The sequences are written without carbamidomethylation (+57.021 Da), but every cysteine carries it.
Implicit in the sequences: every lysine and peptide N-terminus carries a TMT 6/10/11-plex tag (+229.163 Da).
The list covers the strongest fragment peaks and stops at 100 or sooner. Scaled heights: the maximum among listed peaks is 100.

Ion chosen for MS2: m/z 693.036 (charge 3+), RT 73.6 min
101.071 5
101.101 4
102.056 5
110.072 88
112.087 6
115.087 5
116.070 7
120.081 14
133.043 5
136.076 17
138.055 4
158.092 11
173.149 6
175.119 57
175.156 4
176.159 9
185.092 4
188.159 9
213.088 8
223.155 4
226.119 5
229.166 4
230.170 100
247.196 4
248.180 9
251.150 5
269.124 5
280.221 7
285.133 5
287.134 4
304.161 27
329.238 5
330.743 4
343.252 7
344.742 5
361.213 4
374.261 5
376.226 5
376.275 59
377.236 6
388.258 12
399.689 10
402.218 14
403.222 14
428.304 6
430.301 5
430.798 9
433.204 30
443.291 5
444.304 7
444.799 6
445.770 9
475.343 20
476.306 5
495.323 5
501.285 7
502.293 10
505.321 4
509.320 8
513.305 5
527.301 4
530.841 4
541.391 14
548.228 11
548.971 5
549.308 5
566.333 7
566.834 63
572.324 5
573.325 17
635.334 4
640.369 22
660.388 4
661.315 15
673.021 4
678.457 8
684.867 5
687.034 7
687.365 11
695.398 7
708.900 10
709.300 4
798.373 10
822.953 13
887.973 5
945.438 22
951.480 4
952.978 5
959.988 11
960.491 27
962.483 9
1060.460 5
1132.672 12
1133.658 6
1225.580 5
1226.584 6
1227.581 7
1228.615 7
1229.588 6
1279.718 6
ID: KTSLEDFHLDEER
Certainty: secure
Matched intensity: 53%; Bond coverage: 11 of 12; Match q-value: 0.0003; Organism: Canis lupus; Precursor neutral mass: 2076.086 Da; Order taken from the database: K1-T2
Fragment ions:
mz,ion
230.17,whole tag
110.07,immonium H
566.83,b6++
175.12,y1+
433.20,y3+
304.16,y2+
640.37,b7++
945.44,y7+
661.32,y5+
120.08,immonium F
822.95,b10++
388.26,b3++
1132.67,b6+
548.23,y4+
687.37,precursor-NH3+++
158.09,y1-NH3+
708.90,b8++
399.69,y6++
798.37,y6+
509.32,b5++
687.03,precursor-H2O+++
112.09,immonium R-NH3
444.80,b4++
1279.72,b7+
1060.46,y8+
344.74,b2++
285.13,internal-FH
251.15,internal-HL
102.06,immonium E
223.16,internal-HL-CO
287.13,y2-NH3+

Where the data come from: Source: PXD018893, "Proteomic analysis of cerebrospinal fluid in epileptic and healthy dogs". The origin of the sample is Canis lupus familiaris. Conditions of this sample: material: cerebrospinal fluid. Protein digestion was performed with trypsin. Acquisition was done on Q Exactive Plus.